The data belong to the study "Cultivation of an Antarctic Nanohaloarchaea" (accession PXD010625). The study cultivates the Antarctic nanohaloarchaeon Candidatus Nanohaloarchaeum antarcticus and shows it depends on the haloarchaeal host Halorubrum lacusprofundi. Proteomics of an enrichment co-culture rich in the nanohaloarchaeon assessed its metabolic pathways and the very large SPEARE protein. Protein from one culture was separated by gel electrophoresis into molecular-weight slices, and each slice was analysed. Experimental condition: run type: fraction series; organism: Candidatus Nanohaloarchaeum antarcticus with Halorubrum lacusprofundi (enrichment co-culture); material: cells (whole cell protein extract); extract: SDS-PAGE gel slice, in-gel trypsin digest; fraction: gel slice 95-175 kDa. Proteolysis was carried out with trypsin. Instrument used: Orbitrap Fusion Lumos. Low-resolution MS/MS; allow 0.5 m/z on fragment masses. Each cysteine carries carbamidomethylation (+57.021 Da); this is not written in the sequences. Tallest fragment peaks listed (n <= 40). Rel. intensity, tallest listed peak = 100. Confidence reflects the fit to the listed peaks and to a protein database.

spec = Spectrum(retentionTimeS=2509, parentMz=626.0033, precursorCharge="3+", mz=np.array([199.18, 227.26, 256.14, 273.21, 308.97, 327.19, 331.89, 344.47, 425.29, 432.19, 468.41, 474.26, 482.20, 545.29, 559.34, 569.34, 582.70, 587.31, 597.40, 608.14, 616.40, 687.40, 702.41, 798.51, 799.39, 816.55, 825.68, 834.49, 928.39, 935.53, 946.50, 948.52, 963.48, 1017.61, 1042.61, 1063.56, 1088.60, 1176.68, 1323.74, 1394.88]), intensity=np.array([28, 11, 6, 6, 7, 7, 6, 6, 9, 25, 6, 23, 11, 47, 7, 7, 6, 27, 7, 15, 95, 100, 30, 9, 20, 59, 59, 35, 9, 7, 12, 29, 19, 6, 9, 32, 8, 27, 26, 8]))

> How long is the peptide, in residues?
Its length is 17 residues.

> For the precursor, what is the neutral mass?
From (m/z − 1.00728) × 3 we get 1874.988 Da.

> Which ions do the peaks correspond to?
687.40 (y6) | 616.40 (y5) | 816.55 (y15-H2O^2+ or y7-H2O) | 825.68 (y15^2+) | 545.29 (y4) | 834.49 (y7) | 1063.56 (y9) | 948.52 (y8) | 199.18 (a2) | 1176.68 (y10) | 1323.74 (y11) | 432.19 (y3) | 227.26 (b2) | 482.20 (b5) | 1042.61 (b10) | 1394.88 (y12) | 308.97 (y5^2+) | 344.47 (y6^2+) | 273.21 (y4^2+)

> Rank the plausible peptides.
1. LIPGTAFLDNFAALQER, 0.99

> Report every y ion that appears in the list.
y3, y4, y5, y6, y7, y8, y9, y10, y11, y12 and y15.

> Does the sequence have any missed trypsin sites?
Count: 0.

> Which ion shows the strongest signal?
At m/z 687.40 the ion is y6, which denotes the last 6 residues (AALQER), charge 1+.

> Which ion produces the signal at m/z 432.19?
m/z 432.19 is identified as y3, representing the last 3 residues (QER), charge 1+.